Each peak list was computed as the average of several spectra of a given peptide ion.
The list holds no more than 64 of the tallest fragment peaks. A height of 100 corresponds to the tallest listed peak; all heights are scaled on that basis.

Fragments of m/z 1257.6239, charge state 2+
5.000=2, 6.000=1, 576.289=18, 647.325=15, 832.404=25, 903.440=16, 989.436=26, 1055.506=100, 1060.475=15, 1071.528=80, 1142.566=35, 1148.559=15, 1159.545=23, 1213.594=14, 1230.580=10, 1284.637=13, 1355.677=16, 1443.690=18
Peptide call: FASVPC(cam)GGGGVAVAAAAPAAGGAASAAEAK (probable, 90%)
Calculated mass: 2513.2333 Da; Bond coverage: 13 of 29
Fragment ions:
5.000=2 "?", 6.000=1 "?", 576.289=18 "y6", 647.325=15 "y7", 832.404=25 "y10", 903.440=16 "y11", 989.436=26 "b11", 1055.506=100 "y26^2", 1060.475=15 "b12", 1071.528=80 "y13", 1142.566=35 "y14", 1148.559=15 "y28^2", 1159.545=23 "b13", 1213.594=14 "y15", 1230.580=10 "b14", 1284.637=13 "y16", 1355.677=16 "y17", 1443.690=18 "b17"

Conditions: The sample under study is from Zea mays. Precursors were fragmented using CID.